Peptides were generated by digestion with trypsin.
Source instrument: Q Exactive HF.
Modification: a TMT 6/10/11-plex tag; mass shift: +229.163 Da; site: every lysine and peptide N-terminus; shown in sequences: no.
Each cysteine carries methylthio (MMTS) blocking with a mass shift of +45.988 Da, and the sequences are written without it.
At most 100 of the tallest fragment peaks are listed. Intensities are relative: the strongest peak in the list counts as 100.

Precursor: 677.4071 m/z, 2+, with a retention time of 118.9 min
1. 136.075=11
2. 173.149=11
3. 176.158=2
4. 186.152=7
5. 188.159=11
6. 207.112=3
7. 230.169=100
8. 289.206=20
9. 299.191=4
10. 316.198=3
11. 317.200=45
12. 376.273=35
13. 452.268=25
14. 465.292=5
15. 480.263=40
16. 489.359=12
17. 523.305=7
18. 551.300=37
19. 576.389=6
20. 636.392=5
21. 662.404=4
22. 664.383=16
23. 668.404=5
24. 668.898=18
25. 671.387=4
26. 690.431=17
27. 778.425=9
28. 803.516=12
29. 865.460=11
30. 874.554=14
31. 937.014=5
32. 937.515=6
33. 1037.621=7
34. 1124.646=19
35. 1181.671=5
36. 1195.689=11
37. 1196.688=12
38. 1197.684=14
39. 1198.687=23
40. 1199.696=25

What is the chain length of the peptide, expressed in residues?
A total of 8 residues.

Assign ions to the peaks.
376.273 y1; 489.359 y2; 576.389 y3; 690.431 y4; 803.516 y5; 874.554 y6; 1037.621 y7; 317.200 b1; 480.263 b2; 551.300 b3; 664.383 b4; 778.425 b5; 865.460 b6; 289.206 a1; 452.268 a2; 523.305 a3; 636.392 a4; 668.404 p-H2O²⁺; 668.898 p-NH3²⁺; 136.075 imm. Y; 230.169 tag ion

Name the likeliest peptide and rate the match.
{"SYAINSIK": "almost certain, 99%"}